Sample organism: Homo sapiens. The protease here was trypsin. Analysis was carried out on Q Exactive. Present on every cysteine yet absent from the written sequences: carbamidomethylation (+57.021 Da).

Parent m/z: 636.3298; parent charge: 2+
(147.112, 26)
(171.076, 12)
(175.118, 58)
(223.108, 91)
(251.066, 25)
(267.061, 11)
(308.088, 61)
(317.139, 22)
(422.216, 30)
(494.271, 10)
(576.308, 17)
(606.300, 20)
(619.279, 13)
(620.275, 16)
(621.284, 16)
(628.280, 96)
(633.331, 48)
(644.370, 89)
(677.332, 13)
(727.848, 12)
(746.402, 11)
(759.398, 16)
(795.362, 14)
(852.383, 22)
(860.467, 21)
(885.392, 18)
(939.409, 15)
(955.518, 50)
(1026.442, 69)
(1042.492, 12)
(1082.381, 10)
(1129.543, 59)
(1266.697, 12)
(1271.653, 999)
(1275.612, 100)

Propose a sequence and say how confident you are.
CRPVN(deam)QEIVR (0.99)

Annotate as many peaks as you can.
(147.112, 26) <?>
(171.076, 12) <?>
(175.118, 58) <y1>
(223.108, 91) <?>
(251.066, 25) <?>
(267.061, 11) <?>
(308.088, 61) <?>
(317.139, 22) <b2>
(422.216, 30) <?>
(494.271, 10) <?>
(576.308, 17) <?>
(606.300, 20) <?>
(619.279, 13) <?>
(620.275, 16) <?>
(621.284, 16) <?>
(628.280, 96) <b5>
(633.331, 48) <?>
(644.370, 89) <y5>
(677.332, 13) <?>
(727.848, 12) <?>
(746.402, 11) <?>
(759.398, 16) <y6>
(795.362, 14) <?>
(852.383, 22) <?>
(860.467, 21) <?>
(885.392, 18) <b7>
(939.409, 15) <?>
(955.518, 50) <y8>
(1026.442, 69) <?>
(1042.492, 12) <?>
(1082.381, 10) <?>
(1129.543, 59) <?>
(1266.697, 12) <?>
(1271.653, 999) <precursor>
(1275.612, 100) <?>

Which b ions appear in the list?
b2, b5 and b7.

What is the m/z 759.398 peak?
At m/z 759.398: y6, corresponding to the last 6 residues (NQEIVR), charge 1+.